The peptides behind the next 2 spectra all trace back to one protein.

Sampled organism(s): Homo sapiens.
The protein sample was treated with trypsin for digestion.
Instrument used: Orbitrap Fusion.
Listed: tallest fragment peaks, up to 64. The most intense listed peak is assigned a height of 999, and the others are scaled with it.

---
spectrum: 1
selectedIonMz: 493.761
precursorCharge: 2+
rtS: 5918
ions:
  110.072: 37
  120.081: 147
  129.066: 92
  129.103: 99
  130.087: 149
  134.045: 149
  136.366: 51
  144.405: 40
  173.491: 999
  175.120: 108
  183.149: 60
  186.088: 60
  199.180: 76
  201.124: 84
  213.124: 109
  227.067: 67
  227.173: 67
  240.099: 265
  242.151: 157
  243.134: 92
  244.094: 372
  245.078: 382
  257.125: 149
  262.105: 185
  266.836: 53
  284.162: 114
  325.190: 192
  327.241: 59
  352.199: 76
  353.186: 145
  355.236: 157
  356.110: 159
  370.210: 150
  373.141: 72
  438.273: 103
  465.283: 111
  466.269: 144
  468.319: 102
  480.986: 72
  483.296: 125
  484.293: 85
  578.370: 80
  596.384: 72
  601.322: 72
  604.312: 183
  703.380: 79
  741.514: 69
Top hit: QGALLLEQD (99%)
Fragment assignments: 245.08 y2-NH3, 244.09 y2-H2O, 240.10 b3-NH3, 262.11 y2, 242.15 int(GAL), 355.24 int(GALL), 370.21 b4, 257.13 b3, 134.05 y1, 353.19 b4-NH3, 466.27 b5-NH3, 483.30 b5, 465.28 b5-H2O, 578.37 b6-H2O, 352.20 b4-H2O, 596.38 b6, 373.14 y3-H2O, 186.09 b2

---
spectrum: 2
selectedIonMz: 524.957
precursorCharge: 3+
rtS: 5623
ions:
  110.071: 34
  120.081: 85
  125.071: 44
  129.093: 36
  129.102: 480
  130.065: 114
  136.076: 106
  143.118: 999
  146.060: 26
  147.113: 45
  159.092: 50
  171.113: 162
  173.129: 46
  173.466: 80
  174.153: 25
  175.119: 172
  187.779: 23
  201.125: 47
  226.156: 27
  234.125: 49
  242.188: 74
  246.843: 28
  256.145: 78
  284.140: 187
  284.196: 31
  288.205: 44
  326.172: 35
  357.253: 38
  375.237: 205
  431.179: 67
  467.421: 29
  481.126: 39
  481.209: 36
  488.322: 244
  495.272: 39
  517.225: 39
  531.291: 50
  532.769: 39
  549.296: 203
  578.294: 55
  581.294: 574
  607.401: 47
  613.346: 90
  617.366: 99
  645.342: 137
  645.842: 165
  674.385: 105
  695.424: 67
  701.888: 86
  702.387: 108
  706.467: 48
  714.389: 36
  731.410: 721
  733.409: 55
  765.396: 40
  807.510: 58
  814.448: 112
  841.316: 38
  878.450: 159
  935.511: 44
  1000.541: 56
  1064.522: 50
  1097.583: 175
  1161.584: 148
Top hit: GIIKPWM[Oxidation]GGEISLR (99%)
Fragment assignments: 143.12 a2, 731.41 y7, 581.29 y10(2+), 488.32 y4, 375.24 y3, 549.30 y10-CH4SO(2+), 284.14 int(PW), 1097.58 y10-CH4SO, 175.12 y1, 645.84 y11(2+)+i, 171.11 b2, 878.45 y8, 1161.58 y10, 645.34 y11(2+), 814.45 y8-CH4SO, 702.39 y12(2+)+i, 674.39 y6, 617.37 y5, 613.35 y11-CH4SO(2+), 701.89 y12(2+), 256.15 int(PW-CO), 242.19 int(IK), 431.18 int(PWM[Oxidation]), 695.42 b6, 159.09 imm(W), 1064.52 y9, 201.13 int(IS), 173.13 int(IS-CO), 288.21 y2, 532.77 y9(2+), 714.39 y7-NH3, 284.20 b3, 226.16 int(KP)

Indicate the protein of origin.
Bifunctional ligase/repressor BirA (birA, P06709, Escherichia coli).

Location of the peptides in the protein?
QGALLLEQD (295-303), GIIKPWMGGEISLR (304-317).

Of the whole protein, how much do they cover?
The coverage comes to 23 of 321 residues, or 7%.